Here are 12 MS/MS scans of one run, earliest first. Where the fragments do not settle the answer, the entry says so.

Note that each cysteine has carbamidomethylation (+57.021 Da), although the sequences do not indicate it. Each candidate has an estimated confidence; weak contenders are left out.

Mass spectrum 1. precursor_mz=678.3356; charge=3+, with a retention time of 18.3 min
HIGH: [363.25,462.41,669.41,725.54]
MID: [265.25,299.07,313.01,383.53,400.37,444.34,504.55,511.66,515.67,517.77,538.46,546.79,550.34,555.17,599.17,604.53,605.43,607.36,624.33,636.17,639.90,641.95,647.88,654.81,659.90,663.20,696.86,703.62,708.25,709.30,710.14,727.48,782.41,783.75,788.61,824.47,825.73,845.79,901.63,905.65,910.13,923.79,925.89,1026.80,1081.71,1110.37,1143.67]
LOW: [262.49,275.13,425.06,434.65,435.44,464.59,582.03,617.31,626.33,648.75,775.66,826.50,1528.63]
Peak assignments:
* 624.33 = y5
* 313.01 = y5++
* 725.54 = y6 +T
* 363.25 = y6++
* 462.41 = y8++ +VV
* 511.66 = y9++ +V
* 845.79 = y16++
* 910.13 = y17++ +E
* 599.17 = b6
* 727.48 = b7 +K
* 555.17 = b11++
* 654.81 = b13++ +VV
* 538.46 = y10-H2O++
* 709.30 = b7-H2O
* 607.36 = y5-NH3 or y17+++
* 708.25 = y6-NH3 or y13-H2O++
* 824.47 = b8 or y7
Proposed sequence: NVEAGQKPDAVVVTCSDSR picked at isotope +1 98%
Calculated monoisotopic mass: 2030.9691 Da; Matched intensity: 42%; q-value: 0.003

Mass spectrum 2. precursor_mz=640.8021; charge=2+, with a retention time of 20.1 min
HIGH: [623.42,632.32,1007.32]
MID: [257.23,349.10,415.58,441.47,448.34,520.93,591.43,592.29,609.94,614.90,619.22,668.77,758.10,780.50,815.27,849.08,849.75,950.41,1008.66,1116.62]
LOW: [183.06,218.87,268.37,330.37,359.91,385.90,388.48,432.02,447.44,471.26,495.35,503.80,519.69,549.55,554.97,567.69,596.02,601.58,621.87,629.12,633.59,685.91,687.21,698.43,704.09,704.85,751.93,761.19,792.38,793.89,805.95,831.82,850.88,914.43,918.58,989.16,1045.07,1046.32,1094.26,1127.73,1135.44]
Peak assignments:
* 349.10 = y3 +MAK
* 448.34 = y4 +V
* 792.38 = y7 +NTE
* 849.08 = y8 +G
* 950.41 = y9 +T
* 1007.32 = y10 +G
* 432.02 = b4
* 471.26 = b5-H2O
* 687.21 = b7-NH3
* 815.27 = b8-H2O
* 914.43 = b9-H2O
Proposed sequence: WSGTGNTEVMAK 99%
Calculated monoisotopic mass: 1279.5867 Da; Matched intensity: 21%; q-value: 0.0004

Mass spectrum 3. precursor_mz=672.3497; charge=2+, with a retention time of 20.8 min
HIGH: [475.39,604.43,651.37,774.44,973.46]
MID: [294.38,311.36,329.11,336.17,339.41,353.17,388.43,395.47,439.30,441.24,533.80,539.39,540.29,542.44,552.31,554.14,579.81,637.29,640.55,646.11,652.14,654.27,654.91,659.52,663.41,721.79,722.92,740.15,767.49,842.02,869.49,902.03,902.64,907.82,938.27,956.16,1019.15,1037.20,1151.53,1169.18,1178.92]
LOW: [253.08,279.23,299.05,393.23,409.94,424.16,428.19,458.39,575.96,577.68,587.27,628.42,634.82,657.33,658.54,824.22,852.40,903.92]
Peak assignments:
* 475.39 = y4
* 604.43 = y5 +E
* 774.44 = y7 +VA
* 902.64 = y8 +Q
* 973.46 = y9 +A
* 740.15 = b7
* 869.49 = b8 +E
* 587.27 = y5-NH3
* 657.33 = y6-H2O
* 353.17 = b3-H2O
* 424.16 = b4-H2O
* 552.31 = b5-H2O
* 651.37 = b6-H2O
* 852.40 = b8-NH3
* 1151.53 = b11-H2O
* 663.41 = prec-H2O++
Proposed sequence: ELQAQVAESVNR 99%
Calculated monoisotopic mass: 1342.6841 Da; Matched intensity: 51%; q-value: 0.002

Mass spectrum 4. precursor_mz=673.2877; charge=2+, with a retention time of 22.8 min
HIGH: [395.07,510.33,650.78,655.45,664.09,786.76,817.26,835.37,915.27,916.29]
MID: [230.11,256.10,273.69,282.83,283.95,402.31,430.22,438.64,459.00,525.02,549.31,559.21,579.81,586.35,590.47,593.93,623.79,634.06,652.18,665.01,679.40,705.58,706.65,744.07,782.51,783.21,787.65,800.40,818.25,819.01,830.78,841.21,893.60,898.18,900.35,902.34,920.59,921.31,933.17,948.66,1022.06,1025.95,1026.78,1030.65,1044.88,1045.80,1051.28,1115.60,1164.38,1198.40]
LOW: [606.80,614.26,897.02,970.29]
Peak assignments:
* 395.07 = y3 +TM(+15.99)K
* 510.33 = y4 +D
* 786.76 = y6 +YL
* 915.27 = y7 +E
* 1115.60 = y9 +AE
* 230.11 = b2 +DN
* 430.22 = b4 +AE
* 559.21 = b5 +E
* 835.37 = b7 +YL
* 1051.28 = b9 +DT
* 1198.40 = b10 +M(+15.99)
* 549.31 = y9-H2O++
* 283.95 = b3-NH3
* 817.26 = b7-H2O
* 402.31 = a4
* 664.09 = prec-H2O++
* 787.65 = y6 M+1
* 818.25 = b7-H2O M+1
* 916.29 = y7 M+1
Proposed sequence: DNAEEYLDTM(+15.99)K picked at isotope +1 99%
Calculated monoisotopic mass: 1343.5551 Da; Matched intensity: 52%; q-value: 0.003

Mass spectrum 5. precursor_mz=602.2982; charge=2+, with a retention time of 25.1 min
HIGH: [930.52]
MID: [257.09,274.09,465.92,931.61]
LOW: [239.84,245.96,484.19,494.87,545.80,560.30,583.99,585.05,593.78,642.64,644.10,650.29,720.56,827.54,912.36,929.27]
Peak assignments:
* 560.30 = y5
* 930.52 = y8 +PLC
* 465.92 = y8++
* 545.80 = y9++ +C
* 274.09 = b2 +LC
* 644.10 = b5 +PLC
* 257.09 = b2-NH3
* 245.96 = a2
* 931.61 = y8 M+1
Proposed sequence: LCPLCGNIEK 90%
Calculated monoisotopic mass: 1202.5788 Da; Matched intensity: 90%; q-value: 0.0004

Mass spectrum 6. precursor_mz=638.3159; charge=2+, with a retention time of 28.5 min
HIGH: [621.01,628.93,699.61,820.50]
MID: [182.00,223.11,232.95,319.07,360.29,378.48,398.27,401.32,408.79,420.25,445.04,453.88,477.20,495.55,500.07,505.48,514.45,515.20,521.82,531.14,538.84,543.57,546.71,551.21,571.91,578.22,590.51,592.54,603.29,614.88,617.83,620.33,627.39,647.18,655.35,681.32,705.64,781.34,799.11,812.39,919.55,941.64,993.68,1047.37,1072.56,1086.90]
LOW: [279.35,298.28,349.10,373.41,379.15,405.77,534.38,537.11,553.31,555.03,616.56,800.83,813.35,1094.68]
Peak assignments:
* 182.00 = y1 +Y
* 319.07 = y2 +H
* 420.25 = y3 +T
* 477.20 = y4 +G
* 590.51 = y5 +L
* 919.55 = y8 +TID
* 1047.37 = y9 +Q
* 1094.68 = b10
* 553.31 = b5-H2O
* 781.34 = b7-H2O
* 628.93 = prec-H2O++
Proposed sequence: VEQTIDLGTHY 99%
Calculated monoisotopic mass: 1274.6143 Da; Matched intensity: 27%; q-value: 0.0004

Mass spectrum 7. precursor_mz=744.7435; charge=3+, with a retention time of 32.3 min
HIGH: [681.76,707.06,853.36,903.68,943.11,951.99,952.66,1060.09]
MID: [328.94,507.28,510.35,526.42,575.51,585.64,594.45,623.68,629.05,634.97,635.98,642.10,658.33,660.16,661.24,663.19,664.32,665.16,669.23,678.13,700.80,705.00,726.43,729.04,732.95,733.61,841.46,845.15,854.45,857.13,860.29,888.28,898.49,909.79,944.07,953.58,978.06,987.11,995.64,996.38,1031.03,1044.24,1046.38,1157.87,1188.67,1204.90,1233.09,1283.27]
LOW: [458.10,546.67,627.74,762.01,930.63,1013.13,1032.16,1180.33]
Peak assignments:
* 660.16 = y6
* 930.63 = y9 +AAK
* 635.98 = y12++ +ILN
* 853.36 = y16++
* 903.68 = y17++ +T
* 951.99 = y18++ +P
* 995.64 = y19++ +S
* 1031.03 = y20++ +A
* 707.06 = y21+++ +G
* 594.45 = b12++
* 841.46 = y8-H2O
* 943.11 = y18-H2O++
* 678.13 = b14-H2O++
* 700.80 = y13++ or y21-H2O+++
* 661.24 = y6 M+1
Proposed sequence: IGASPTPHAEILNAAKEELAAK picked at isotope +1 99%
Calculated monoisotopic mass: 2230.1957 Da; Matched intensity: 40%; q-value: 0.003

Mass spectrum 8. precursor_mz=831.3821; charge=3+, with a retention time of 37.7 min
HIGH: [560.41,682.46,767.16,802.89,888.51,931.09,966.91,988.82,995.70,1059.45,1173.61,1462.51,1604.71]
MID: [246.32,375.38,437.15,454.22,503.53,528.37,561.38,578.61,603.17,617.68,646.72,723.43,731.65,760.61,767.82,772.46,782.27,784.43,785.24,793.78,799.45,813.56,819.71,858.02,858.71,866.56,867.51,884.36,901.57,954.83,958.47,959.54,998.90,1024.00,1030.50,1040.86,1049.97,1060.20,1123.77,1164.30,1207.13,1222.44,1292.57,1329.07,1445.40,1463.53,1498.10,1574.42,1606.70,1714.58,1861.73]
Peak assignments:
* 246.32 = y2 +VK
* 375.38 = y3 +E
* 503.53 = y5 +GA
* 560.41 = y6 +G
* 760.61 = y8 +EA
* 888.51 = y10 +GA
* 959.54 = y11 +A
* 1030.50 = y12 +A
* 603.17 = b6
* 1292.57 = b12
* 646.72 = b12++
* 682.46 = b13++ +A
* 1462.51 = b14 +V
* 767.82 = b15++ +A
* 1604.71 = b16 +A
* 802.89 = b16++
* 1861.73 = b19 +GAE
* 931.09 = b19++
* 966.91 = b20++ +A
* 995.70 = b21++ +G
* 1024.00 = b22++ +G
* 1059.45 = b23++ +A
* 1173.61 = b25++ +EV
* 813.56 = y9-H2O
* 858.02 = b18-H2O++
* 561.38 = y6 M+1
* 1463.53 = b14 M+1
Proposed sequence: WSGTGNTQEMAEAVAAGAEAGGAEVK 90%
Calculated monoisotopic mass: 2491.1285 Da; Matched intensity: 65%; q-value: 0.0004

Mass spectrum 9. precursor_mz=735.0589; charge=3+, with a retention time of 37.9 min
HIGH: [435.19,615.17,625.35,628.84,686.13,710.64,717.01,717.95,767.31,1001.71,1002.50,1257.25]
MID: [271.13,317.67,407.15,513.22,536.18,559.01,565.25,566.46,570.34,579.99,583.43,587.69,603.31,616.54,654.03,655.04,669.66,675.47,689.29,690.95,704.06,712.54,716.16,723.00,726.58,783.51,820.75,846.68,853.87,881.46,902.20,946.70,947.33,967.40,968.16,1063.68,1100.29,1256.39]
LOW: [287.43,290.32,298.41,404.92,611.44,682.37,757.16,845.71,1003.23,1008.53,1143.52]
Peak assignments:
* 287.43 = y5++
* 686.13 = y6 +L
* 783.51 = y7 +P
* 946.70 = y8 +Y
* 767.31 = y13++
* 845.71 = y14++ +R
* 902.20 = y15++ +I
* 1002.50 = y17++ +AE
* 271.13 = b3 +AQA
* 513.22 = b5 +EI
* 881.46 = b8 +RPD
* 1256.39 = b11 +EM(+15.99)V
* 628.84 = b11++
* 587.69 = y10-H2O++
* 570.34 = b10-H2O++
Proposed sequence: AQAEIRPDEM(+15.99)VYPLVVIDK picked at isotope +1 99%
Calculated monoisotopic mass: 2201.1402 Da; Matched intensity: 33%; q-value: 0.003

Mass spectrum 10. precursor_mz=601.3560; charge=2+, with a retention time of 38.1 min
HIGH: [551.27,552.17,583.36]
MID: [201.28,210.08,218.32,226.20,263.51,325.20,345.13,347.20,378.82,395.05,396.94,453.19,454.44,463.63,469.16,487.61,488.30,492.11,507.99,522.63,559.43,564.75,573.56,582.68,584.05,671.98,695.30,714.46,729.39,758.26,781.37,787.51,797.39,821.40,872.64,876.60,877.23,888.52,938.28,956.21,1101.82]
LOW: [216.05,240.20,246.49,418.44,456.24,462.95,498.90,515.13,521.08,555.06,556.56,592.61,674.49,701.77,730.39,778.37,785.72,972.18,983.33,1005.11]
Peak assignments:
* 345.13 = y3 +VVK
* 559.43 = y5 +TI
* 674.49 = y6 +D
* 787.51 = y7 +L
* 888.52 = y8 +T
Proposed sequence: ELATLDTIVVK 70%; VTIAARKDTAR 5%
More than one sequence is compatible with the scan.

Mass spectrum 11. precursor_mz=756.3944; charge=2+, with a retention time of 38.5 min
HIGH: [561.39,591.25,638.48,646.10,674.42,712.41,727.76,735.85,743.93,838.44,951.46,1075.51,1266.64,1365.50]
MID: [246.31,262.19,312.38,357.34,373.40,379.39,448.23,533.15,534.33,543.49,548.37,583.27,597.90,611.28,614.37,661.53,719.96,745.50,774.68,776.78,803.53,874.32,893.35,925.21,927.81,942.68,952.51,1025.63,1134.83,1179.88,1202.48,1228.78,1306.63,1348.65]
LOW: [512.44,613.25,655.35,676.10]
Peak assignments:
* 246.31 = y2 +VK
* 638.48 = y5 +NYD
* 838.44 = y7 +AE
* 951.46 = y8 +I
* 597.90 = y11++ +SGV
* 727.76 = y13++ +FI
* 561.39 = b6
* 674.42 = b7 +I
* 745.50 = b8 +A
* 874.32 = b9 +E
* 1266.64 = b12 +NYD
* 1365.50 = b13 +V
* 543.49 = b6-H2O
* 1348.65 = b13-NH3
* 533.15 = a6
* 952.51 = y8 M+1
Proposed sequence: GFISGVIAENYDVK 99%
Calculated monoisotopic mass: 1510.7668 Da; Matched intensity: 52%; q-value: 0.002

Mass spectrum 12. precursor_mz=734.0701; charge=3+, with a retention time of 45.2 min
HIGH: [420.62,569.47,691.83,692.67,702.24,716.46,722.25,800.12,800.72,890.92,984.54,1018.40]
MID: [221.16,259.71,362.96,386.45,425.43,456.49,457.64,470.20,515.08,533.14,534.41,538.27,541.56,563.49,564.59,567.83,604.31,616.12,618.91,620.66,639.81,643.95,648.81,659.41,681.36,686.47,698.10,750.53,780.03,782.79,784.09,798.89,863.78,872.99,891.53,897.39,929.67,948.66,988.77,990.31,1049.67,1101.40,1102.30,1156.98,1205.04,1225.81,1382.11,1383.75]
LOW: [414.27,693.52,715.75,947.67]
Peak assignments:
* 420.62 = y4
* 800.72 = y8
* 947.67 = y9 +F
* 702.24 = y14++
* 386.45 = b4
* 541.56 = b11++
* 890.92 = b18++
* 686.47 = y7-NH3
* 782.79 = y8-H2O
* 929.67 = y9-H2O
* 863.78 = y17-H2O++
Proposed sequence: TLGNAVEIPVSATFPVALGDTK 90%
Calculated monoisotopic mass: 2199.1787 Da; Matched intensity: 21%; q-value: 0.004

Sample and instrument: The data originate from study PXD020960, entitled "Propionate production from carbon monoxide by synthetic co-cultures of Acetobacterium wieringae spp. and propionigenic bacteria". Species listed for the study: Acetobacterium wieringae and Anaerotignum neopropionicum DSM 3847. Recorded for this sample: strain: Acetobacterium wieringae strain JM + Anaerotignum neopropionicum DSM 3847; material: cell pellet; treatment: carbon monoxide with 20 mM acetate; medium: basal medium with 1 mM formate, 0.1 g/L yeast extract, 20 mM acetate, CO/N2/CO2 (50:30:20) headspace; time: day 15; extract: SDS lysate, in-gel trypsin digest; fraction: gel slice 4. The digestion used trypsin. Fragmentation by CID; spectra measured on LTQ Orbitrap. Expect fragment mass errors of up to 0.5 m/z.